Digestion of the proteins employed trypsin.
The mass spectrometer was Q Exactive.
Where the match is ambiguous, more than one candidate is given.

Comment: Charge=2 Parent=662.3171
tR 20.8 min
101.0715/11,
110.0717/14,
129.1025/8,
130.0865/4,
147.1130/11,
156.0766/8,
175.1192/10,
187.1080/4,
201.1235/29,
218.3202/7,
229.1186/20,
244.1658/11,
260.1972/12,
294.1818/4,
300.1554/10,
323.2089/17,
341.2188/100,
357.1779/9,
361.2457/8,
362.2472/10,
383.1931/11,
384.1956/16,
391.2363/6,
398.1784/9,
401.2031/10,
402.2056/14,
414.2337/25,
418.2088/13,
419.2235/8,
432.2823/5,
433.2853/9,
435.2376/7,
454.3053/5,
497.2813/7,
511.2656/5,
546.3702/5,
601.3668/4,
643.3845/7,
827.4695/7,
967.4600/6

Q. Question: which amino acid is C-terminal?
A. Residue: histidine (H).

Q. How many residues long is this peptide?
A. Residue count: 11.

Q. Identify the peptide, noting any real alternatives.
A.
1) DLQAEQQINQH, probability 99%

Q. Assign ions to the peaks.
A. 201.12 = a2 | 229.12 = b2 | 384.20 = y6++ | 110.07 = imm. H | 101.07 = imm. Q | 398.18 = y3 | 357.18 = b3 | 156.08 = y1 | 967.46 = y8 | 511.27 = y4

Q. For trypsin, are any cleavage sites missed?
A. Missed cleavages: none.

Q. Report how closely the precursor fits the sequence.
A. Calculated m/z 662.3180 implies an error of -1.4 ppm.

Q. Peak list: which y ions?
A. y1, y3, y4, y6 and y8.

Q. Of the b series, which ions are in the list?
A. b2 and b3.